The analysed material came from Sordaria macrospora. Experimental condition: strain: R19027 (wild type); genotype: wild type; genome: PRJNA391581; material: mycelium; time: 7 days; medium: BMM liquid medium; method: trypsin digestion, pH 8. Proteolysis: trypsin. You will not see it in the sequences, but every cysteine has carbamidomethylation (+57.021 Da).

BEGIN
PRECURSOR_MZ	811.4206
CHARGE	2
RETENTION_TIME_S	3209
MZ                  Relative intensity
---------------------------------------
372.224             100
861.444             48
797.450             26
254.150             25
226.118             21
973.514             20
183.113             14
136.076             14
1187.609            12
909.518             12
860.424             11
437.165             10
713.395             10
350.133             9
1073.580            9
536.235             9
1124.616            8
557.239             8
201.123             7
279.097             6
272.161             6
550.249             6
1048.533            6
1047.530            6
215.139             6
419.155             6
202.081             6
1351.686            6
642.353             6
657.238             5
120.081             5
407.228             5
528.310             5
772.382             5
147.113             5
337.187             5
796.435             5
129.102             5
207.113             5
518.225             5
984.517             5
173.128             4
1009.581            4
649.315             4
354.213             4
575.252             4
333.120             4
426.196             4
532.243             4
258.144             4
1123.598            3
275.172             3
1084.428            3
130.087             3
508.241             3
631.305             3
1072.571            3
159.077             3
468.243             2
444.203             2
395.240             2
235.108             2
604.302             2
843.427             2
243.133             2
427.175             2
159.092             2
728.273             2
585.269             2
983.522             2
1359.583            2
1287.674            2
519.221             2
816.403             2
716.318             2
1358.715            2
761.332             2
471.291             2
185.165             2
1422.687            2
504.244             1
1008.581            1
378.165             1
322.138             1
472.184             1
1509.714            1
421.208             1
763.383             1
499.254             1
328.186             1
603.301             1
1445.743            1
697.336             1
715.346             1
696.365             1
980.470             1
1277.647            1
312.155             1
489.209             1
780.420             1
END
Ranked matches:
- ISAYDVIM[Oxidation]ANGVPQK (high)
Modified residues: oxidation on M8
Elemental formula: C71H116N18O23S
Error: +5.2 ppm
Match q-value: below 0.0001
Source protein: Phosphoribosylaminoimidazole-succinocarboxamide synthase (SMACR_02892, A0A8S8ZIL8)
Position in protein: 41-55
Species: Sordaria macrospora
Measured neutral mass: 1620.827 Da
Order not shown by the fragments: I1-S2
Annotated peaks: {"y1-H2O": 129.102, "y1-NH3": 130.087, "imm. Y": 136.076, "y1": 147.113, "int. SA": 159.077, "a2": 173.128, "b2-H2O": 183.113, "b2": 201.123, "int. AY-CO": 207.113, "int. PQ": 226.118, "int. AY": 235.108, "b3-H2O": 254.150, "y2-NH3": 258.144, "b3": 272.161, "y2": 275.172, "int. YD": 279.097, "int. SAY": 322.138, "int. DVI": 328.186, "int. M[Oxidation]AN": 333.120, "int. AYD": 350.133, "y3-H2O": 354.213, "y3": 372.224, "int. YDV": 378.165, "int. SAYD": 437.165, "y4": 471.291, "y5": 528.310, "b5-H2O": 532.243, "b5": 550.249, "b6-H2O": 631.305, "y6": 642.353, "b6": 649.315, "y7-NH3": 696.365, "y7": 713.395, "y8": 860.424, "y9-CH4SO": 909.518, "y9": 973.514, "b9": 980.470, "y10-CH4SO": 1008.581, "y10": 1072.571, "y11": 1187.609}
Probable second peptide in the scan: EISNMWPGQAM[Oxidation]TLK (2+, m/z 811.39): b2 243.133, b5 575.252, b6 761.332, y8 861.444, y9 1047.530